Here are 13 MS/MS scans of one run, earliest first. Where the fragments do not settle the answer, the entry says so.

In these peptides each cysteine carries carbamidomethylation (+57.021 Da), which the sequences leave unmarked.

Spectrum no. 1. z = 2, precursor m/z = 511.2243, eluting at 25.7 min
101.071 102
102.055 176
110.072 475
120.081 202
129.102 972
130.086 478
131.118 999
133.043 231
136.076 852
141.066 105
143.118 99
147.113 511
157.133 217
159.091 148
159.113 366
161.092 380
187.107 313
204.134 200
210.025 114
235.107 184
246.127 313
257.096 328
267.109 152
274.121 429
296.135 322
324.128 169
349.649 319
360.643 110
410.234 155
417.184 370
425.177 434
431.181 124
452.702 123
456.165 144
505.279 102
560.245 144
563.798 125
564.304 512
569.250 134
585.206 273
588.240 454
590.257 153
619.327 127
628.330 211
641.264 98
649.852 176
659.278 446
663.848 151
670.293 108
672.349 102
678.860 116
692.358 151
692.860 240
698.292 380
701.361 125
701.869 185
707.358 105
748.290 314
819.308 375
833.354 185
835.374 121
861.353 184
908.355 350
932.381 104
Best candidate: LCTGHEYAA (high, 99%)
Bond coverage: 6 of 8
Taxon: Homo sapiens
Residues whose order the peaks leave open: T3-G4
Peaks accounted for: 102.055 is imm. E; 110.072 is imm. H; 133.043 is imm. C(cam); 136.076 is imm. Y; 161.092 is y2; 246.127 is a2; 274.121 is b2; 296.135 is int TGH; 324.128 is int GHE; 349.649 is b6 2+; 425.177 is int TGHE; 431.181 is b7 2+; 456.165 is int CTGH; 569.250 is b5; 590.257 is y5; 670.293 is a6; 698.292 is b6; 833.354 is a7; 861.353 is b7; 908.355 is y8

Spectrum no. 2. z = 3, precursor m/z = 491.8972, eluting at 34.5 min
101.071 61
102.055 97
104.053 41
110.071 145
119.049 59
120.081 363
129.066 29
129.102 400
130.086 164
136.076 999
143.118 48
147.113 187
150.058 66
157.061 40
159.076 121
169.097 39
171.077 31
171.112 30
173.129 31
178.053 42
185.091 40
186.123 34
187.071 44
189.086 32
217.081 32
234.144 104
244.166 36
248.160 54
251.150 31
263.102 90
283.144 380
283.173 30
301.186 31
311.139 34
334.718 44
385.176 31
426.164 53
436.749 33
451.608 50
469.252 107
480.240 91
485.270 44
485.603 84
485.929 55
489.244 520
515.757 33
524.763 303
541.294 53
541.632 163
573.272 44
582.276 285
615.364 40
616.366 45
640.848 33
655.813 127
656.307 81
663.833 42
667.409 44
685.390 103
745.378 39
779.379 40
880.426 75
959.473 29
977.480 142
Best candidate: YFDAPTCRGGTTK (high, 99%)
Bond coverage: 8 of 12
Taxon: Homo sapiens
Residues whose order the peaks leave open: C7-T11
Peaks accounted for: 120.081 is imm. F; 129.102 is y1-H2O; 130.086 is y1-NH3; 136.076 is imm. Y; 147.113 is y1; 159.076 is int GT; 169.097 is int AP; 187.071 is int DA; 248.160 is y2; 263.102 is int FD; 283.144 is a2; 311.139 is b2; 426.164 is b3; 480.240 is y9-H2O 2+; 489.244 is y9 2+; 515.757 is y10-H2O 2+; 524.763 is y10 2+; 573.272 is y11-H2O 2+; 582.276 is y11 2+; 655.813 is y12 2+; 779.379 is y7; 880.426 is y8; 959.473 is y9-H2O; 977.480 is y9

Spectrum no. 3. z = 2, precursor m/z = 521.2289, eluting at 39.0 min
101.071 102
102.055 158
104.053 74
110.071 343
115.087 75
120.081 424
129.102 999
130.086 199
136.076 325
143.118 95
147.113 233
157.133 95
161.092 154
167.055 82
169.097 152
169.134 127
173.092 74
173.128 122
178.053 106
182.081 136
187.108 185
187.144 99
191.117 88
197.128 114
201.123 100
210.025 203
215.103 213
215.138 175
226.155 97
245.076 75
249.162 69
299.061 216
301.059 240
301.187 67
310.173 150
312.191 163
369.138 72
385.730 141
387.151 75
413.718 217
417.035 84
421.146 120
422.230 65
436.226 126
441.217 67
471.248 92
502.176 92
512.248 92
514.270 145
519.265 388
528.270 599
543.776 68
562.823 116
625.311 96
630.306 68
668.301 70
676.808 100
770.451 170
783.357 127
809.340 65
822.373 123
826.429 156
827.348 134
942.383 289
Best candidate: VDEEQMKY (medium, 80%)
Peaks accounted for: 101.071 is imm. Q; 102.055 is imm. E; 104.053 is imm. M; 136.076 is imm. Y; 182.081 is y1; 187.108 is a2; 215.103 is b2; 310.173 is y2; 441.217 is y3; 809.340 is y6-H2O; 827.348 is y6; 942.383 is y7

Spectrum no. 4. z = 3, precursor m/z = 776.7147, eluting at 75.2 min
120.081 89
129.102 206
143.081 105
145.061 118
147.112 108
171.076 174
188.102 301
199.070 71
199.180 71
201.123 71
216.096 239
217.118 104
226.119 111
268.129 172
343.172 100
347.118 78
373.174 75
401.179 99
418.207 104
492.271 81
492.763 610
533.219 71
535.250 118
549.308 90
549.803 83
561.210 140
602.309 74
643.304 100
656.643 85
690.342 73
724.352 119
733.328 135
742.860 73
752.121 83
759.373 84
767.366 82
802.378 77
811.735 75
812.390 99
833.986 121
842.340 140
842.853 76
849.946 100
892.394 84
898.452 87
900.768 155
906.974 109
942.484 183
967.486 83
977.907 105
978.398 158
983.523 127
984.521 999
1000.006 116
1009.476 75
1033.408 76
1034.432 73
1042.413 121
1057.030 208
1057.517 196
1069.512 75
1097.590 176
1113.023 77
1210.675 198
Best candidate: NTNDANSCQIIIPQN(deam)QVNRK (low, 50%); NTNDANSCQIIIPQNQVN(deam)RK (very low, 25%); NTNDANSCQIIIPQNQ(deam)VNRK (very low, 10%); NTNDANSCQIIIPQ(deam)NQVNRK (very low, 5%)
Peaks accounted for, taking the likeliest candidate: 129.102 is y1-H2O; 147.112 is y1; 188.102 is a2; 199.070 is b2-NH3; 216.096 is b2; 226.119 is int PQ; 492.763 is y8 2+; 549.308 is y9 2+; 849.946 is y14 2+; 898.452 is y15-NH3 2+; 906.974 is y15 2+; 942.484 is y16 2+; 967.486 is y8-NH3; 984.521 is y8; 1000.006 is y17 2+; 1057.030 is y18 2+; 1097.590 is y9; 1210.675 is y10

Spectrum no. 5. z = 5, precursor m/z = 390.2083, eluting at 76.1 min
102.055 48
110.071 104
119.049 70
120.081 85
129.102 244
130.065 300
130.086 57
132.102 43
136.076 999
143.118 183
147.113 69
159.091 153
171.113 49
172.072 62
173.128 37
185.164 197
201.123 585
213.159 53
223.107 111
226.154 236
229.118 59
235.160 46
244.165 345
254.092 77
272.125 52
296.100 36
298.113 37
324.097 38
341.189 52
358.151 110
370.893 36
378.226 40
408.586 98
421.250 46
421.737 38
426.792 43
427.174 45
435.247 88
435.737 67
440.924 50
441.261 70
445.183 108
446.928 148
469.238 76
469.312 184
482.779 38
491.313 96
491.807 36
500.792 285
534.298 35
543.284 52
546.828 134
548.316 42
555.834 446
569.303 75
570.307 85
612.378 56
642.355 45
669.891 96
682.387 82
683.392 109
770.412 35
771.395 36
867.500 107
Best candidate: NGWSYDIEERKVPKPK at M+1 (high, 99%)
Bond coverage: 11 of 15
Taxon: Homo sapiens
Residues whose order the peaks leave open: N1-G2, R10-V12, P13-K14
Peaks accounted for: 102.055 is imm. E; 129.102 is y1-H2O; 130.086 is y1-NH3; 136.076 is imm. Y; 147.113 is y1; 159.091 is imm. W; 172.072 is b2; 201.123 is int DI-CO; 226.154 is y2-H2O; 229.118 is int DI; 235.160 is y4 2+; 244.165 is y2; 358.151 is b3; 370.893 is y9 3+; 408.586 is y10 3+; 426.792 is y7 2+; 427.174 is b4-H2O; 445.183 is b4; 446.928 is y11 3+; 469.312 is y4; 491.313 is y8 2+; 543.284 is int EERK; 546.828 is y9-H2O 2+; 555.834 is y9 2+; 612.378 is y10 2+; 669.891 is y11 2+

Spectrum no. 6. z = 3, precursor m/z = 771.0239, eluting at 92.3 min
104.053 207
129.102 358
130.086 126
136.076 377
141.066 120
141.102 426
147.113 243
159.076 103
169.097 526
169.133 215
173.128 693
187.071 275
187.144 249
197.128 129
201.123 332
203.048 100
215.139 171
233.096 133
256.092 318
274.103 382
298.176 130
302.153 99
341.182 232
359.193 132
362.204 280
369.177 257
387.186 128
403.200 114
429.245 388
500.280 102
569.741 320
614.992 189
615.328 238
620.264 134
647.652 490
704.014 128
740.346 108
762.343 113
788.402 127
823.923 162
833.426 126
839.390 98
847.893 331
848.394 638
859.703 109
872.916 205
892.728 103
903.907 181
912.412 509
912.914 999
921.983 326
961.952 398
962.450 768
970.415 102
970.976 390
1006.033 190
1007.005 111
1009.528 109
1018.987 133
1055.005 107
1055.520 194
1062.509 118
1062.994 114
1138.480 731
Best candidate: ADSLVEGTSSRYSMYN(deam)SVSQK at M+1 (fairly high, 85%)
Bond coverage: 7 of 20
Taxon: Homo sapiens
Residues whose order the peaks leave open: A1-D2, G7-V18, S19-Q20
Peaks accounted for: 104.053 is imm. M; 129.102 is y1-H2O; 130.086 is y1-NH3; 136.076 is imm. Y; 147.113 is y1; 159.076 is a2; 187.071 is b2; 256.092 is b3-H2O; 274.103 is b3; 359.193 is a4; 362.204 is y3; 369.177 is b4-H2O; 387.186 is b4; 839.390 is y15-H2O 2+; 848.394 is y15 2+; 903.907 is y16-H2O 2+; 912.914 is y16 2+; 962.450 is y17 2+; 1018.987 is y18 2+; 1062.509 is y19 2+

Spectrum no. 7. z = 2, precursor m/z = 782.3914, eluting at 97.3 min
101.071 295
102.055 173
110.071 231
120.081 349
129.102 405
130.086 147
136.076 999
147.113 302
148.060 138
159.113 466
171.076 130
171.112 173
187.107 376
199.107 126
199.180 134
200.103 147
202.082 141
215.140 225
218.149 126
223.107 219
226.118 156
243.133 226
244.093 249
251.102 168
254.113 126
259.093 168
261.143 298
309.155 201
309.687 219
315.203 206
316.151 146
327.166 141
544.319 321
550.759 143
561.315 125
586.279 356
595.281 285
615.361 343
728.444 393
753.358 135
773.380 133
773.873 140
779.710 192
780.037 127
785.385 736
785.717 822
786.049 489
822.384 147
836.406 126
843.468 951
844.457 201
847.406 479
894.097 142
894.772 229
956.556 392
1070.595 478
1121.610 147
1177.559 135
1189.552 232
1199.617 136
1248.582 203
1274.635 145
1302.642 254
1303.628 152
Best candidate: YSNENLDLARAQAV (high, 99%)
Bond coverage: 8 of 13
Taxon: Homo sapiens
Residues whose order the peaks leave open: Y1-S2, R10-V14
Peaks accounted for: 101.071 is imm. Q; 102.055 is imm. E; 136.076 is imm. Y; 171.112 is y2-H2O; 223.107 is a2; 251.102 is b2; 544.319 is y5; 615.361 is y6; 728.444 is y7; 773.380 is precursor-H2O 2+; 773.873 is precursor-NH3 2+; 843.468 is y8; 956.556 is y9; 1070.595 is y10; 1199.617 is y11

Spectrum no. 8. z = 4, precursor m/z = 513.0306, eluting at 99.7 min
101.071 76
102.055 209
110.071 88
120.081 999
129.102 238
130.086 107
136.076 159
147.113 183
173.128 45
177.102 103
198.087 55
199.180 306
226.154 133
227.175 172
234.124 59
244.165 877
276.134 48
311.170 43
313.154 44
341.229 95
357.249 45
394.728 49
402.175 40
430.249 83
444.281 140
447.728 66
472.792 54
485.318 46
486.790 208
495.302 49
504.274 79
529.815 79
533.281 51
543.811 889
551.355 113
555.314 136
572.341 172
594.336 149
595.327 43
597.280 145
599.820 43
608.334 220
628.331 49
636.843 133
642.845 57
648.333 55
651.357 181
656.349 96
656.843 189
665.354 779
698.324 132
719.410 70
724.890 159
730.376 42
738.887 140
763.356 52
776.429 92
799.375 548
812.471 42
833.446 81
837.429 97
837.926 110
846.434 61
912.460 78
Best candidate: RIAYGARALNEGGFQSIPK at M+1 (high, 99%)
Bond coverage: 13 of 18
Taxon: Homo sapiens
Residues whose order the peaks leave open: R1-A3, Y4-R7
Peaks accounted for: 101.071 is imm. Q; 102.055 is imm. E; 120.081 is imm. F; 129.102 is y1-H2O; 130.086 is y1-NH3; 136.076 is imm. Y; 147.113 is y1; 226.154 is y2-H2O; 244.165 is y2; 276.134 is int FQ; 341.229 is b3; 357.249 is y3; 394.728 is b7 2+; 430.249 is b8 2+; 444.281 is y4; 486.790 is b9 2+; 543.811 is b10 2+; 555.314 is y5-NH3; 572.341 is y5; 599.820 is b11-NH3 2+; 608.334 is b11 2+; 628.331 is b12-NH3 2+; 636.843 is b12 2+; 656.349 is b13-H2O 2+; 656.843 is b13-NH3 2+; 665.354 is b13 2+; 719.410 is y6; 730.376 is b14-NH3 2+; 738.887 is b14 2+; 776.429 is y7; 833.446 is y8; 837.429 is b16-H2O 2+; 837.926 is b16-NH3 2+; 846.434 is b16 2+

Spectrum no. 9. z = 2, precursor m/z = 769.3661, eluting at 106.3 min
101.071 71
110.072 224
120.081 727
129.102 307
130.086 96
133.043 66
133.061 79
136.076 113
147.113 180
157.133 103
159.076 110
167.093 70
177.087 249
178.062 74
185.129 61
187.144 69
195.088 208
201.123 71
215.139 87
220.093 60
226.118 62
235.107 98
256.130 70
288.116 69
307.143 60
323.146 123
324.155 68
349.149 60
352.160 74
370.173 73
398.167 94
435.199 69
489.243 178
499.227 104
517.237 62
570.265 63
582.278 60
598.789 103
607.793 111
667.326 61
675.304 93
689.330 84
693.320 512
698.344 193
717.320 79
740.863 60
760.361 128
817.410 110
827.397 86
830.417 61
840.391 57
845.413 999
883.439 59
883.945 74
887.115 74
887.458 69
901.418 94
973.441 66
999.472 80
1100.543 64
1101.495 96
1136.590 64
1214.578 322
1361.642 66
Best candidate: KPGAGDTAFPGTGGFSA (fairly high, 90%)
Bond coverage: 5 of 16
Taxon: Homo sapiens
Residues whose order the peaks leave open: K1-A8, P10-T12, S16-A17
Peaks accounted for: 120.081 is imm. F; 159.076 is y2-H2O; 177.087 is y2; 226.118 is int PGA; 235.107 is int FS; 256.130 is int PGT; 288.116 is int DTA; 324.155 is y3; 349.149 is int GGFS; 370.173 is int PGTGG; 398.167 is int PGAGD; 517.237 is int PGTGGF; 598.789 is b14-H2O 2+; 607.793 is b14 2+; 675.304 is y8-H2O; 693.320 is y8; 698.344 is b8; 760.361 is precursor-H2O 2+; 827.397 is b9-H2O; 840.391 is y9; 845.413 is b9; 1100.543 is b12; 1214.578 is b14; 1361.642 is b15

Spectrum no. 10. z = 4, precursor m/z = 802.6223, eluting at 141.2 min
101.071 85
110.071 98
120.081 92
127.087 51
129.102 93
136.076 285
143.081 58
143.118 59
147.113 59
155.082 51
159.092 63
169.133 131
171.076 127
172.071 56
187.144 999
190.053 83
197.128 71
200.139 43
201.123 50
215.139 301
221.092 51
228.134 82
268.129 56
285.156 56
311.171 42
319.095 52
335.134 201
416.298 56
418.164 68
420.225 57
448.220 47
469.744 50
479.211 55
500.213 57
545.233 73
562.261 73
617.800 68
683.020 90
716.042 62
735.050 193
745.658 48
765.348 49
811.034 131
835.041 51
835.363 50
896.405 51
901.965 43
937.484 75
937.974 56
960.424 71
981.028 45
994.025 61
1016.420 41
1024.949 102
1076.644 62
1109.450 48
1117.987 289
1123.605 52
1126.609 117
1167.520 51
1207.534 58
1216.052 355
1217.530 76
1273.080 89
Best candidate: TIYGNLNPVWEENFHFECHNSSDRIK at M+1 (medium, 80%); TIYGN(deam)LNPVWEENFHFECHNSSDRIK (very low, 10%)
Taxon: Homo sapiens
Peaks accounted for, taking the likeliest candidate: 110.071 is imm. H; 120.081 is imm. F; 129.102 is y1-H2O; 136.076 is imm. Y; 147.113 is y1; 159.092 is imm. W; 172.071 is int GN; 187.144 is a2; 197.128 is b2-H2O; 200.139 is y3-NH3 2+; 215.139 is b2; 221.092 is int YG; 228.134 is int NL; 285.156 is int GNL; 311.171 is int NPV; 335.134 is int YGN; 416.298 is y3; 448.220 is int IYGN; 469.744 is y8-H2O 2+; 745.658 is y17 3+; 765.348 is y12 2+; 811.034 is y19 3+; 960.424 is y15 2+; 1024.949 is y16 2+; 1117.987 is y17 2+; 1167.520 is y18 2+; 1207.534 is y19-NH3 2+; 1216.052 is y19 2+; 1273.080 is y20 2+

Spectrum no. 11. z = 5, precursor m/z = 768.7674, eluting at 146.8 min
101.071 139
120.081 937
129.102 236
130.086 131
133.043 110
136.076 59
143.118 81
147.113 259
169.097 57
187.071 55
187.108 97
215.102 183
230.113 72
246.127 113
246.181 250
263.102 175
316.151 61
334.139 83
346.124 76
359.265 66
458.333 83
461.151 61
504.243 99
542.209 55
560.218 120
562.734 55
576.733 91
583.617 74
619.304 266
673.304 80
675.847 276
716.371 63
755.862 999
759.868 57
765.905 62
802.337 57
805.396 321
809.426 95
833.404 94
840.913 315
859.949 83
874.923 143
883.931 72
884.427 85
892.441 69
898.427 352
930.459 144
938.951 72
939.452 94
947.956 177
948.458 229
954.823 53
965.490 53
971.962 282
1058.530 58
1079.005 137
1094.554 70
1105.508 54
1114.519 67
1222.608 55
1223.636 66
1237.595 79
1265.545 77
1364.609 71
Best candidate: VDTEDIEKKPESFFTQFDAVCLTCCSRDVIVK at M+3 (high, 98%)
Bond coverage: 19 of 31
Taxon: Homo sapiens
Residues whose order the peaks leave open: V1-D2, E4-D5, E7-K9, P10-F13, T23-D28
Peaks accounted for: 101.071 is imm. Q; 120.081 is imm. F; 129.102 is y1-H2O; 130.086 is y1-NH3; 133.043 is imm. C(cam); 147.113 is y1; 187.071 is int DA; 187.108 is a2; 215.102 is b2; 230.113 is int TQ; 246.181 is y2; 263.102 is int FD; 316.151 is b3; 334.139 is int FDA; 346.124 is int DTE; 359.265 is y3; 458.333 is y4; 461.151 is int DTED; 504.243 is y12 3+; 542.209 is b5-H2O; 560.218 is b5; 619.304 is y10 2+; 673.304 is b6; 675.847 is y11 2+; 755.862 is y12 2+; 759.868 is b13 2+; 805.396 is y13 2+; 833.404 is b14 2+; 840.913 is y14 2+; 874.923 is b15-H2O 2+; 883.931 is b15 2+; 884.427 is b15 2+ M+1; 898.427 is y15 2+; 938.951 is b16-H2O 2+; 939.452 is b16-H2O 2+ M+1; 947.956 is b16 2+; 948.458 is b16 2+ M+1; 971.962 is y16 2+; 1058.530 is b9; 1079.005 is b18 2+; 1105.508 is b19-H2O 2+; 1114.519 is b19 2+; 1237.595 is y10

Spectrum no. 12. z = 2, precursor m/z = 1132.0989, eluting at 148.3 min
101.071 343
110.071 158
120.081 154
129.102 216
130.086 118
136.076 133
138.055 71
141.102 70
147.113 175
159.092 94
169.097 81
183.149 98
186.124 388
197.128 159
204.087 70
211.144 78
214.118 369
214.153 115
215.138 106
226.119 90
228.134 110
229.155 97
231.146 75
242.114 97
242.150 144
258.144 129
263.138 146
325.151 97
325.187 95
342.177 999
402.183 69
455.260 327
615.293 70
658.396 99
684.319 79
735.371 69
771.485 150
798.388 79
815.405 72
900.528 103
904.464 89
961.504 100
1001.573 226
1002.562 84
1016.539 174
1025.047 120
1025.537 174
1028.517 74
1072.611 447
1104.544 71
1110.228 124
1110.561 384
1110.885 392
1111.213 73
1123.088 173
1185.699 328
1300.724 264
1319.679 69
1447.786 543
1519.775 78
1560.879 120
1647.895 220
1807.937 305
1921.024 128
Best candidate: NVQICSIFDIATELNRLQK at M+1 (high, 99%)
Bond coverage: 14 of 18
Taxon: Homo sapiens
Residues whose order the peaks leave open: N1-V2, N15-Q18
Peaks accounted for: 101.071 is imm. Q; 120.081 is imm. F; 129.102 is y1-H2O; 130.086 is y1-NH3; 147.113 is y1; 186.124 is a2; 214.118 is b2; 214.153 is int QI-CO; 228.134 is int VQ; 242.150 is int QI; 258.144 is y2-NH3; 325.151 is b3-NH3; 342.177 is b3; 402.183 is int QIC; 455.260 is b4; 615.293 is b5; 658.396 is y5; 684.319 is b6-H2O; 771.485 is y6; 798.388 is b7-NH3; 815.405 is b7; 900.528 is y7; 904.464 is y15 2+; 1001.573 is y8; 1016.539 is y17-NH3 2+; 1025.047 is y17 2+; 1072.611 is y9; 1123.088 is precursor-NH3 2+; 1185.699 is y10; 1300.724 is y11; 1447.786 is y12; 1560.879 is y13; 1647.895 is y14; 1807.937 is y15; 1921.024 is y16

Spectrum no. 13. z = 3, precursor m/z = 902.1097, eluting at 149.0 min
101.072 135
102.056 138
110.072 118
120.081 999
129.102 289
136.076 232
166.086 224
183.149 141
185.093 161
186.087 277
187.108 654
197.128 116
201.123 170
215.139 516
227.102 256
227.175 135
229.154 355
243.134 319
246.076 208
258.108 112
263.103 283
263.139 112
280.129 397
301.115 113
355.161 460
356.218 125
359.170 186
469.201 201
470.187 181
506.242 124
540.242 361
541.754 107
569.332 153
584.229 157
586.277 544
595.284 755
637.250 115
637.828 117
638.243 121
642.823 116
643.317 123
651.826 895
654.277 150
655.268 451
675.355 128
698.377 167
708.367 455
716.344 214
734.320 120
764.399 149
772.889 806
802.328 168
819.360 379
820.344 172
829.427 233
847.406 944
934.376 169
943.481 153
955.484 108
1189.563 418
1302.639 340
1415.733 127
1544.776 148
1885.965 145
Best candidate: IGRGYQGDPSSALLELLDPEQNANF (fairly high, 90%)
Bond coverage: 11 of 24
Taxon: Homo sapiens
Residues whose order the peaks leave open: I1-Q6, G7-D8, P9-A12, P19-A23
Peaks accounted for: 101.072 is imm. Q; 102.056 is imm. E; 120.081 is imm. F; 136.076 is imm. Y; 166.086 is y1; 185.093 is int PS; 186.087 is int QG; 215.139 is int LE-CO; 227.102 is int PE; 227.175 is int LL; 243.134 is int LE; 258.108 is int EQ; 263.103 is y2-NH3; 280.129 is y2; 301.115 is int QGD; 355.161 is int PEQ; 356.218 is int LLE; 469.201 is int PEQN; 470.187 is int DPEQ; 540.242 is int PEQNA; 569.332 is int PSSALL; 586.277 is b12-H2O 2+; 595.284 is b12 2+; 642.823 is b13-H2O 2+; 643.317 is b13-NH3 2+; 651.826 is b13 2+; 675.355 is b6; 708.367 is b14 2+; 772.889 is b15 2+; 802.328 is y7-NH3; 819.360 is y7; 829.427 is b16 2+; 847.406 is b8; 934.376 is y8; 943.481 is b18 2+; 1189.563 is b12; 1302.639 is b13; 1415.733 is b14; 1544.776 is b15; 1885.965 is b18

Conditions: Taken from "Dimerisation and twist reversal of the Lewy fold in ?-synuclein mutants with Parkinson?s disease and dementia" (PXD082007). Sample from Homo sapiens. Recorded for this sample: material: brain; extract: sarkosyl-insoluble fraction; method: label-free LC-MS/MS, Q Exactive Plus. The peptides result from digestion with trypsin. Note that fragmentation was by HCD.